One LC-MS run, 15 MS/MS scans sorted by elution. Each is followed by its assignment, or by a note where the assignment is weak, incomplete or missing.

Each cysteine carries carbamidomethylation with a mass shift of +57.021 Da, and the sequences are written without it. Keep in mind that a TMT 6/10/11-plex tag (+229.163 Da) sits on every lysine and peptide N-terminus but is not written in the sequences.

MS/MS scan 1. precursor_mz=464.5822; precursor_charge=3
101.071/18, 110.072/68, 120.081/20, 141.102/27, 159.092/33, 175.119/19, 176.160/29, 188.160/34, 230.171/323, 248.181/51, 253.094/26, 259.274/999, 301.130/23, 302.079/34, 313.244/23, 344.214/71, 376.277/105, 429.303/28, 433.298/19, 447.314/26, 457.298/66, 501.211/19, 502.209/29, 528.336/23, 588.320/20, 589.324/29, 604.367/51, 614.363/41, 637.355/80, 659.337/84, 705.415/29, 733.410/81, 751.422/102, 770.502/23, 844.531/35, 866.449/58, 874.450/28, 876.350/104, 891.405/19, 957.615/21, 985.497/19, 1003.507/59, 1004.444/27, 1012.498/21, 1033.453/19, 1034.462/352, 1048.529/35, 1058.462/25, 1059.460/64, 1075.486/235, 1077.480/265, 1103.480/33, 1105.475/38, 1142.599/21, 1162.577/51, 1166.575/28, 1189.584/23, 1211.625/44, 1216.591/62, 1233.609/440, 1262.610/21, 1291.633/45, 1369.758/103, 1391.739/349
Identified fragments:
1391.739,p
230.171,whole tag
376.277,y1
637.355,y3
344.214,b1
457.298,b2
604.367,b3
1048.529,y6
429.303,a2
120.081,imm(F)
Sequence: NLFETCK, carrying a sodium ion in place of a proton (+21.982 Da) at an undetermined site (tentative)

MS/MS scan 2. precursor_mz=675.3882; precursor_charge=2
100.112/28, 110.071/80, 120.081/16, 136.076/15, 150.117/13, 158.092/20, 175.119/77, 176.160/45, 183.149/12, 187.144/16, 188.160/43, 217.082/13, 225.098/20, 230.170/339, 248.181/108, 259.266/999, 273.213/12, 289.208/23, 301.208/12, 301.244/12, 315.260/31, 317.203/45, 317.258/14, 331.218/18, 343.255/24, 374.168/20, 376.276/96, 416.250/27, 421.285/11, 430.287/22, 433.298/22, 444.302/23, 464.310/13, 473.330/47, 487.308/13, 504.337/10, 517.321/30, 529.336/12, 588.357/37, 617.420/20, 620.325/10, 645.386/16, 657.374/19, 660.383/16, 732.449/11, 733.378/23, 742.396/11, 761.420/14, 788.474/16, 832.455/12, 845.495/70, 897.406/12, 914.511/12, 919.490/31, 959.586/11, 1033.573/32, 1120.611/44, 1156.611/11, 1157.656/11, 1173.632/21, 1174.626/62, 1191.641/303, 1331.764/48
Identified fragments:
230.170,whole tag
175.119,y1
845.495,b7
317.203,b1
588.357,b4
919.490,y9
517.321,b3
289.208,a1
430.287,b2
374.168,y3-NH3
158.092,y1-NH3
657.374,b5-H2O
788.474,b6
761.420,y7
832.455,y8
Sequence: SLSASLGISER as its M+1 isotope (good)
Share of listed intensity explained: 24%; Backbone bonds with an ion: 7 of 10; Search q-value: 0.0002; Protein match: Central glycolytic genes regulator (cggR, O32253); Residues: 39-49; Order not shown by the fragments: S5-L6, I8-E10

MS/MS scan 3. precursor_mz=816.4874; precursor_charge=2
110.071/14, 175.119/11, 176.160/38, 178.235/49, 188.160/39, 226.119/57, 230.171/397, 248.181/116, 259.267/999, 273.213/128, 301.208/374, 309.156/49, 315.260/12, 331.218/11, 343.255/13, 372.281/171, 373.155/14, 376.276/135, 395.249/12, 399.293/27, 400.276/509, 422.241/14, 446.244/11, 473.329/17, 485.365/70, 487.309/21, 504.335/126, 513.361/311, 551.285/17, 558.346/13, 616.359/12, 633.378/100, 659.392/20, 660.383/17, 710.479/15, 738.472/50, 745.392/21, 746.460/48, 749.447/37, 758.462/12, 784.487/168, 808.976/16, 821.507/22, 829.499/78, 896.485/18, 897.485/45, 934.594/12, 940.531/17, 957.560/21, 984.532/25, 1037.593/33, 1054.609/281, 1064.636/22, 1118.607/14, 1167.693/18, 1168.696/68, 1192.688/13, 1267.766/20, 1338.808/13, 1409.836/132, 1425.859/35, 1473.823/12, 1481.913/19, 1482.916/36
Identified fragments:
400.276,b2
230.171,whole tag
301.208,b1
513.361,b3
1054.609,y7-CH4SO
372.281,a2
376.276,y1
273.213,a1
504.335,y2
633.378,y3
829.499,y5-CH4SO
485.365,a3
1168.696,y8-CH4SO M+1
738.472,b5
746.460,y4
821.507,b6-CH4SO
957.560,y6-CH4SO
487.309,y2-NH3
1167.693,y8-CH4SO
710.479,a5
373.155,internal-PQM[Oxidation]
1118.607,y7
934.594,b7-CH4SO
Sequence: AVLPQM[Oxidation]LEQK as its M+1 isotope (firm)
Share of listed intensity explained: 57%; Backbone bonds with an ion: 8 of 9; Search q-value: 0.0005; Protein match: Uncharacterized oxidoreductase YqjQ (yqjQ, P54554); Residues: 121-130; Order not shown by the fragments: P4-Q5

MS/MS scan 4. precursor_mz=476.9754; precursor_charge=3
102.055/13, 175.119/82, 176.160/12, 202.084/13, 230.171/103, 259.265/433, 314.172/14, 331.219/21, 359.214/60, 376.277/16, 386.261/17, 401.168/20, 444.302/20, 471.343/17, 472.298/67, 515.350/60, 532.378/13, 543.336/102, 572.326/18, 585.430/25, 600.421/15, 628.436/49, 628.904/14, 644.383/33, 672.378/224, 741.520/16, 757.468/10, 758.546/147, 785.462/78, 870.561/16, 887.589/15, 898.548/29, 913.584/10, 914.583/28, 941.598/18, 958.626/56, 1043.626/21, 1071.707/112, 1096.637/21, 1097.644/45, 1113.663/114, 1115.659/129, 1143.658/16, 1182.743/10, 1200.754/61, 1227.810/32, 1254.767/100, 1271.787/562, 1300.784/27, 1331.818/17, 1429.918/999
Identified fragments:
230.171,whole tag
898.548,b7
331.219,b1
444.302,b2
376.277,y1
870.561,y7
757.468,y6
Sequence: TINIVAGGPK as its M+1 isotope (tentative)

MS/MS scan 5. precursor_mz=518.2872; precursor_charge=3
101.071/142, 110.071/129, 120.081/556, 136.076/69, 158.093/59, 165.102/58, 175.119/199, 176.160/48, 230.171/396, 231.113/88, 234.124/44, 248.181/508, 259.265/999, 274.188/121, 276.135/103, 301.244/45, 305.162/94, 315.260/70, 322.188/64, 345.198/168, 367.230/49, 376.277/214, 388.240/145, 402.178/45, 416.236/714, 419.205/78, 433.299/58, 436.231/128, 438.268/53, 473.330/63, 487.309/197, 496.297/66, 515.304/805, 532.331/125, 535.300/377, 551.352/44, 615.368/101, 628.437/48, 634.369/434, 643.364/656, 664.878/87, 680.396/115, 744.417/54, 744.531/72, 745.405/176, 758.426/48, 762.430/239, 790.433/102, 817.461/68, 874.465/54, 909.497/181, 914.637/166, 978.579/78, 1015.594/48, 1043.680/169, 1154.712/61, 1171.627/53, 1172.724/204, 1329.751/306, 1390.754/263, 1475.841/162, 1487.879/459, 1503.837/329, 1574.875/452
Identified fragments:
515.304,b3
416.236,b2
643.364,b4
120.081,imm(F)
634.369,y5
230.171,whole tag
535.300,y4
762.430,y6
175.119,y1
487.309,a3
909.497,y7
745.405,y6-NH3
345.198,b1
388.240,a2
101.071,imm(Q)
436.231,y3
276.135,internal-QF
790.433,b5
615.368,a4
305.162,y2-NH3
419.205,y3-NH3
322.188,y2
158.093,y1-NH3
Sequence: DAVQFQVVNFR as its M+1 isotope (firm)
Share of listed intensity explained: 50%; Backbone bonds with an ion: 10 of 10; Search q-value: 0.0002; Protein match: tRNA (guanine-N(1)-)-methyltransferase (trmD, O31741); Residues: 29-39; Order not shown by the fragments: none

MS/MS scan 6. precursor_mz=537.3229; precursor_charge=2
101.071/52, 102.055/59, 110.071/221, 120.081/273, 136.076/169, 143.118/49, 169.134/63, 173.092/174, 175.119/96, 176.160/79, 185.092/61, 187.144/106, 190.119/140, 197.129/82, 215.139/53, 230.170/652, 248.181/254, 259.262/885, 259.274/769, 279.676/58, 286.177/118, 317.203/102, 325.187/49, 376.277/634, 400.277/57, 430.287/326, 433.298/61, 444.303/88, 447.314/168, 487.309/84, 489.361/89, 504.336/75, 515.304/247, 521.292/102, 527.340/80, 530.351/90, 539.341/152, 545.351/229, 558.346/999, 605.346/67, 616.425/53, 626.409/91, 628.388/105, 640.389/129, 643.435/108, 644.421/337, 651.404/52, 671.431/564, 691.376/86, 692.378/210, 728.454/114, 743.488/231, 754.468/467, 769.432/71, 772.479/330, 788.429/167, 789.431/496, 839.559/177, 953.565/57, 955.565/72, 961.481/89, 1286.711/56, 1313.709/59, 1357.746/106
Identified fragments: no ion series assigned
Sequence: no reliable match

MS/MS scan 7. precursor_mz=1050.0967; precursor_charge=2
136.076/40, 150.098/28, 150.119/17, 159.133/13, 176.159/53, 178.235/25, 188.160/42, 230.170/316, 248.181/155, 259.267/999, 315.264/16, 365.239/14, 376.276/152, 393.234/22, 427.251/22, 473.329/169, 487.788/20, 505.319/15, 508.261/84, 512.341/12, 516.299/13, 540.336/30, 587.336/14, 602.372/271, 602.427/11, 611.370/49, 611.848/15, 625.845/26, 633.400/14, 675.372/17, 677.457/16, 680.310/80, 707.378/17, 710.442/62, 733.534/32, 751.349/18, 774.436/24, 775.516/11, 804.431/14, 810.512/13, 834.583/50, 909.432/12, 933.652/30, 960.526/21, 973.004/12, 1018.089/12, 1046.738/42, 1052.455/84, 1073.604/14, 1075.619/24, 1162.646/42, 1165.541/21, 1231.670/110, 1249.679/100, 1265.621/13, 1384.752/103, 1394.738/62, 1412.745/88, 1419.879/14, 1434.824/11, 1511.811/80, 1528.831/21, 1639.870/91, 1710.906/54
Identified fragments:
230.170,whole tag
376.276,y1
508.261,b2
1052.455,b7
680.310,b4
834.583,y3
1046.738,y5
136.076,imm(Y)
733.534,y2
933.652,y4
393.234,b1
1165.541,b8
751.349,b5
365.239,a1
Sequence: YDGDAWDIVTKK as its M+1 isotope (firm)
Share of listed intensity explained: 24%; Backbone bonds with an ion: 9 of 11; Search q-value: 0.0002; Protein match: Probable NADH-dependent butanol dehydrogenase 1 (yugJ, O05239); Residues: 113-124; Order not shown by the fragments: G3-D4, W6-D7

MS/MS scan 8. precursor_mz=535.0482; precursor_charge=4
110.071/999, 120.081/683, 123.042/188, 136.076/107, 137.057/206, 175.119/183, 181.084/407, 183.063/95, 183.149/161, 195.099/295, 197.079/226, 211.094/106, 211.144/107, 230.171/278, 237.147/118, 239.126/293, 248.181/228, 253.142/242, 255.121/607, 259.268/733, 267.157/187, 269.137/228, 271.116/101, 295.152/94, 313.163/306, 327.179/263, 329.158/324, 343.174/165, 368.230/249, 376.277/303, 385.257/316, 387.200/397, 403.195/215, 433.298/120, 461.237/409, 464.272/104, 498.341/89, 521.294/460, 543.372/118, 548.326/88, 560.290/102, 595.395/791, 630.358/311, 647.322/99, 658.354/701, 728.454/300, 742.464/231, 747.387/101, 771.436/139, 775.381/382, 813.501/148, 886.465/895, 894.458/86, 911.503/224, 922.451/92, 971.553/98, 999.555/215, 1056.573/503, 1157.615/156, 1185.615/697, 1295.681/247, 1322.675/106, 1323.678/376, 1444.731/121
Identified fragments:
110.071,imm(H)
886.465,b6
595.395,y5
658.354,b4
1185.615,b9
120.081,imm(F)
1056.573,b8
521.294,b3
1323.678,b10 M+1
385.257,y3
630.358,a4
230.171,whole tag
368.230,y3-NH3
742.464,y6
999.555,b7
175.119,y1
183.149,internal-PL-CO
1157.615,a9
813.501,y7
771.436,b5
211.144,internal-PL
136.076,imm(Y)
1322.675,b10
464.272,b2
971.553,a7
498.341,y4
Sequence: AYGHIDLGEHAFPLPIR as its M+2 isotope (firm)
Share of listed intensity explained: 51%; Backbone bonds with an ion: 14 of 16; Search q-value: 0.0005; Protein match: L-Ala--D-Glu endopeptidase (lytH, O32130); Residues: 167-183; Order not shown by the fragments: A1-Y2, P15-I16

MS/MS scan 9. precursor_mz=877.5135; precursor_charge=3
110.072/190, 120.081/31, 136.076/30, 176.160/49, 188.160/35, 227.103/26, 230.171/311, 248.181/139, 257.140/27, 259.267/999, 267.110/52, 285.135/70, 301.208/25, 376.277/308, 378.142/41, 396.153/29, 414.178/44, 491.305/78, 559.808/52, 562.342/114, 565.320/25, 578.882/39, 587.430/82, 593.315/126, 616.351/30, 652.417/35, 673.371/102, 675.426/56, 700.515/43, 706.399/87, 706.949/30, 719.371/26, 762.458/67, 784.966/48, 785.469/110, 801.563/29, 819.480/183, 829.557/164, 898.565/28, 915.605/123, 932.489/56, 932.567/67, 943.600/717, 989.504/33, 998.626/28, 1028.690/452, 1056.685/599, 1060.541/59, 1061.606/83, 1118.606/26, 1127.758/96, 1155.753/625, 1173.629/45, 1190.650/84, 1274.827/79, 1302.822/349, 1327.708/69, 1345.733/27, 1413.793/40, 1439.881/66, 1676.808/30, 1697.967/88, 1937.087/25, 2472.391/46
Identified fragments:
943.600,b4
1155.753,b6
1056.685,b5
1028.690,a5
1302.822,b7
230.171,whole tag
376.277,y1
110.072,imm(H)
819.480,y6
829.557,b3
915.605,a4
562.342,y3
785.469,b9(2+) M+1
1127.758,a6
1697.967,b10
1190.650,y9
1061.606,y8
587.430,b1
1274.827,a7
491.305,y2
285.135,internal-FH
1327.708,y10
932.567,y7
762.458,y5
1439.881,b8
675.426,y4
267.110,internal-HE
784.966,b9(2+)
1173.629,y9-NH3
414.178,internal-FHE
700.515,b2
378.142,internal-HEE-H2O
120.081,imm(F)
801.563,a3
396.153,internal-HEE
257.140,internal-FH-CO
1937.087,b13-H2O
Sequence: KLENIVFHEELGSLADK as its M+1 isotope (firm)
Share of listed intensity explained: 72%; Backbone bonds with an ion: 16 of 16; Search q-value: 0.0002; Protein match: Glycine--tRNA ligase beta subunit (glyS, P54381); Residues: 345-361; Order not shown by the fragments: none

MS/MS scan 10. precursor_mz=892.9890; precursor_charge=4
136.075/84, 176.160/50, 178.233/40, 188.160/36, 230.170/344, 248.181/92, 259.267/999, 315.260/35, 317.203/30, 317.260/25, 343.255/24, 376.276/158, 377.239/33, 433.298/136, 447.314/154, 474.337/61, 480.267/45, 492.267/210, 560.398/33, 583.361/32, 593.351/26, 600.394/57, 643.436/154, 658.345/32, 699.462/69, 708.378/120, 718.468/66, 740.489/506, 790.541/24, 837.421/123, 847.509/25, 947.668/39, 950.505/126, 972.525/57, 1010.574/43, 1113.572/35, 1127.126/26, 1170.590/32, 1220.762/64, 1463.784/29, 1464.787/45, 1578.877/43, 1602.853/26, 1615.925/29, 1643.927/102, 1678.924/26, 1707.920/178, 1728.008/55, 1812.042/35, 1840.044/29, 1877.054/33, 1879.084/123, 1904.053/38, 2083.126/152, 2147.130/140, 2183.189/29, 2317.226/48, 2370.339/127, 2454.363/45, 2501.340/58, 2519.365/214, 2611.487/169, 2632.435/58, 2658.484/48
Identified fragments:
230.170,whole tag
1707.920,b11
376.276,y1
447.314,y2
643.436,y4-H2O
2083.126,b15-CH4SO
2147.130,b15
1643.927,b11-CH4SO
136.075,imm(Y)
699.462,b5
718.468,y5
600.394,b4
2317.226,b17
1578.877,b10
1010.574,y7
1904.053,b13
315.260,a1
560.398,y3
1840.044,b13-CH4SO
847.509,y6
343.255,b1
Sequence: IGSLVSQCM[Oxidation]KEPVQDVAIQYEGTIAK as its M+1 isotope (good)
Share of listed intensity explained: 32%; Backbone bonds with an ion: 14 of 25; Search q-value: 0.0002; Protein match: D-3-phosphoglycerate dehydrogenase (serA, P35136); Residues: 332-357; Order not shown by the fragments: G2-L4, S6-K10, P12-V13, Q14-D15, V16-A17, I18-Q19, G22-T23

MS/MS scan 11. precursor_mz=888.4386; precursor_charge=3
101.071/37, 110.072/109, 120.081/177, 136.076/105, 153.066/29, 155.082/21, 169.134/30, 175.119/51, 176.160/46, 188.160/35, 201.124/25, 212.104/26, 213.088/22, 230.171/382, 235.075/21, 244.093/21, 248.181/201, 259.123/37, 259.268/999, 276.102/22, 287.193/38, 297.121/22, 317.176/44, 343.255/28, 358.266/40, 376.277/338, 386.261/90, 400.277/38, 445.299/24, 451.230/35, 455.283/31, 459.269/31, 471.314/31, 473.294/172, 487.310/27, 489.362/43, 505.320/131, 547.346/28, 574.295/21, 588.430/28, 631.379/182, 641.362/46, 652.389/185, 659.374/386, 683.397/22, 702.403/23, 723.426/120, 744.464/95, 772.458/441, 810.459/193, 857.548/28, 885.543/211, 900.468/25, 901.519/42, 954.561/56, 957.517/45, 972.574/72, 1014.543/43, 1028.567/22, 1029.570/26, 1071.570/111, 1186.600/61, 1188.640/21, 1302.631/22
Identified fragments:
772.458,b5
659.374,b4
230.171,whole tag
376.277,y1
885.543,b6
810.459,y5
652.389,y3
631.379,a4
120.081,imm(F)
473.294,b3
505.320,y2
723.426,y4
1071.570,y8
744.464,a5
386.261,b2
972.574,b7
1186.600,y9
954.561,b7-H2O
641.362,b4-H2O
1014.543,y7
358.266,a2
287.193,b1
101.071,imm(Q)
455.283,b3-H2O
857.548,a6
487.310,y2-H2O
201.124,internal-LS
445.299,a3
276.102,internal-M[Oxidation]Q
244.093,internal-QN[Deamidated]
235.075,internal-SM[Oxidation]
Sequence: GVSWLLSM[Oxidation]QN[Deamidated]N[Deamidated]DGGFSAFEK (tentative); else GVSWLLSM[Oxidation]Q[Deamidated]NN[Deamidated]DGGFSAFEK (speculative); else GVSWLLSM[Oxidation]Q[Deamidated]N[Deamidated]NDGGFSAFEK (speculative); else GVSWLLSM[Oxidation]QNN[Deamidated]DGGFSAFEK as its M+1 isotope (speculative)
Protein match: Sporulenol synthase (sqhC, Q796C3); Residues: 398-417

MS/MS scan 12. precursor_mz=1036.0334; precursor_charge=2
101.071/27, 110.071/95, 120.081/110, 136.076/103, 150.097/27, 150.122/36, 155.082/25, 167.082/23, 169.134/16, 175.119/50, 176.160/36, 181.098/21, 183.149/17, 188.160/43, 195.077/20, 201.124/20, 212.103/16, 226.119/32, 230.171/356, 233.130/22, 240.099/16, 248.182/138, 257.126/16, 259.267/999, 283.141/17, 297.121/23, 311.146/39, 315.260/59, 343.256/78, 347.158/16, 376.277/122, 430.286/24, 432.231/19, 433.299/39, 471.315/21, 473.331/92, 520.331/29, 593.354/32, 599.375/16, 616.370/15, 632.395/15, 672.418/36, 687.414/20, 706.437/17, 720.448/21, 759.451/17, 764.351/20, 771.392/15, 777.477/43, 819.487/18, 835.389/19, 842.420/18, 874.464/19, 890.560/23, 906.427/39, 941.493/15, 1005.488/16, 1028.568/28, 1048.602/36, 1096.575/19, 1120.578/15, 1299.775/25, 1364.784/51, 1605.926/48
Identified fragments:
230.171,whole tag
136.076,imm(Y)
110.071,imm(H)
343.256,b1
315.260,a1
777.477,b5
593.354,b3
890.560,b6
706.437,b4
257.126,y2
Sequence: LYSIALAICASEEYTH as its M+1 isotope (tentative)

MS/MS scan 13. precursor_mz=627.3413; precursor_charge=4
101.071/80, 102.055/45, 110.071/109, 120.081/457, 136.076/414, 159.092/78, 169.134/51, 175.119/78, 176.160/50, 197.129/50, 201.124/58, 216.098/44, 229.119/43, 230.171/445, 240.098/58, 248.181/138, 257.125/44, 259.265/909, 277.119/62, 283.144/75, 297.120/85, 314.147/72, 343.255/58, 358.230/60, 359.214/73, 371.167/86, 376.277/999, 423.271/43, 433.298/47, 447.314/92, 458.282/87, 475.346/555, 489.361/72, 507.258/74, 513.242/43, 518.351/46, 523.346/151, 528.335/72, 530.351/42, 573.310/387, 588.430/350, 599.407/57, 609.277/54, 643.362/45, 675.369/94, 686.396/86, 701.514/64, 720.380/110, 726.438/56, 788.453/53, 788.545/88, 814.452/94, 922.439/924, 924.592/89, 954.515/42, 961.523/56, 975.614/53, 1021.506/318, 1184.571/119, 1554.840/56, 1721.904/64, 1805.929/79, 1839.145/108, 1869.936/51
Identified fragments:
376.277,y1
922.439,b6
475.346,y2
120.081,imm(F)
230.171,whole tag
136.076,imm(Y)
573.310,b3
588.430,y3
1021.506,b7
1184.571,b8
720.380,b4
788.545,y5
458.282,b2
101.071,imm(Q)
359.214,b1
701.514,y4
277.119,internal-FE
201.124,internal-SL
102.055,imm(E)
216.098,internal-QS
257.125,internal-AGQ
Sequence: EVDFSDVYFEAGQSLLVK as its M+2 isotope (firm)
Share of listed intensity explained: 60%; Backbone bonds with an ion: 12 of 17; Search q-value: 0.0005; Protein match: ABC transporter glutamine-binding protein GlnH (glnH, O34563); Residues: 126-143; Order not shown by the fragments: S5-D6, F9-Q13

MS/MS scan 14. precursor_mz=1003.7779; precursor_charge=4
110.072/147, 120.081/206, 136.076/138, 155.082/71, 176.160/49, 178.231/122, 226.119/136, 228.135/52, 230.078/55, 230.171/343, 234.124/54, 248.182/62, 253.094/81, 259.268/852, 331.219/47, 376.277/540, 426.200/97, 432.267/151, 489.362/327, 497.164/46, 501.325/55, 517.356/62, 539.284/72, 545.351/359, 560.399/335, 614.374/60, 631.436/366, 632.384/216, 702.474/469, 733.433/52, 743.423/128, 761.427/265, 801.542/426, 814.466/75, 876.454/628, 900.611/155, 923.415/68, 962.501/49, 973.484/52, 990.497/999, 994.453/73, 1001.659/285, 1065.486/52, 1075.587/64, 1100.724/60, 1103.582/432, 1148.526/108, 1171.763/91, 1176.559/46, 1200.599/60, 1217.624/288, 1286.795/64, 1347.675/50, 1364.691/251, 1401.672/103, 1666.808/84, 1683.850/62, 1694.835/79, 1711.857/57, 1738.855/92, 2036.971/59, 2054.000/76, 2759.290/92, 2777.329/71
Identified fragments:
990.497,b7
876.454,b6
376.277,y1
702.474,y5
1103.582,b8
801.542,y6
631.436,y4
545.351,b3
230.171,whole tag
560.399,y3
489.362,y2
1217.624,b9
1001.659,y8
761.427,b5
1364.691,b10
632.384,b4
120.081,imm(F)
900.611,y7
432.267,b2
110.072,imm(H)
136.076,imm(Y)
743.423,b5-H2O
1171.763,y10
253.094,internal-DH
2054.000,b17-CH4SO
1286.795,y11
1075.587,a8
517.356,a3
1100.724,y9
614.374,b4-H2O
1200.599,b9-NH3
230.078,internal-N[Deamidated]N
228.135,internal-NL
733.433,a5
1347.675,b10-NH3
962.501,a7
331.219,b1
497.164,internal-EDHD
Sequence: TTISEN[Deamidated]NLNFYM[Oxidation]TAAAELLEDHDAVTVVAAAIK as its M+1 isotope (good)
Share of listed intensity explained: 75%; Backbone bonds with an ion: 21 of 32; Protein match: DEAD-box ATP-dependent RNA helicase CshA (cshA, P96614); Residues: 389-421; Order not shown by the fragments: Y11-H22

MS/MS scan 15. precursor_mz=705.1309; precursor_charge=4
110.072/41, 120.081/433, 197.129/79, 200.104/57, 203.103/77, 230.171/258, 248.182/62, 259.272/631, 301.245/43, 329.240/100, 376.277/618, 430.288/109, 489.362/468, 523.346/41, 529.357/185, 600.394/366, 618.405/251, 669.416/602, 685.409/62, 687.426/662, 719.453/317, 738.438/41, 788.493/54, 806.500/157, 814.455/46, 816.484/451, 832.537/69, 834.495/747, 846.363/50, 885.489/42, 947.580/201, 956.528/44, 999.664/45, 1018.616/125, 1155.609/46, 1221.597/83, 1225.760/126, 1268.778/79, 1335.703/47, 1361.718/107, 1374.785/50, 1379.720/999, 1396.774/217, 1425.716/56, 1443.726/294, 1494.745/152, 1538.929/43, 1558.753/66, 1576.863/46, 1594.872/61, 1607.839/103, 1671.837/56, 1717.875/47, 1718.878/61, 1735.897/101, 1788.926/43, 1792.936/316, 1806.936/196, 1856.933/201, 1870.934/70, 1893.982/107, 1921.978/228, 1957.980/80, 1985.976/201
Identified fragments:
834.495,b6
687.426,b5
376.277,y1
669.416,b5-H2O
489.362,y2
816.484,b6-H2O
120.081,imm(F)
600.394,b4
719.453,y4
1792.936,b15-CH4SO
230.171,whole tag
618.405,y3
1921.978,b16-CH4SO
1396.774,b11
1985.976,b16
947.580,b7
1856.933,b15
1806.936,y14-CH4SO
529.357,b3
806.500,a6
1494.745,y11-CH4SO
1018.616,b8
430.288,b2
1607.839,y12-CH4SO
1735.897,y13-CH4SO
329.240,b1
1957.980,a16
1870.934,y14
832.537,y5
1558.753,y11
1594.872,b13
200.104,internal-AQ
1671.837,y12
1576.863,b13-H2O
301.245,a1
Sequence: VTVASFIAQLDPTM[Oxidation]DELTEIK with a sodium ion in place of a proton (+21.982 Da); the site is not settled (good)
Protein match: Anti-sigma F factor (spoIIAB, P10728); Residues: 21-41

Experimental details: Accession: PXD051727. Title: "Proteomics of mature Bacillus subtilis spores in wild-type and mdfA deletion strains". This one is from Bacillus subtilis PY79. Sample conditions: strain: PY79; material: mature spores; extract: high pH reversed-phase peptide fraction; fraction: 5. The peptides result from digestion with trypsin. Acquired on Orbitrap Fusion.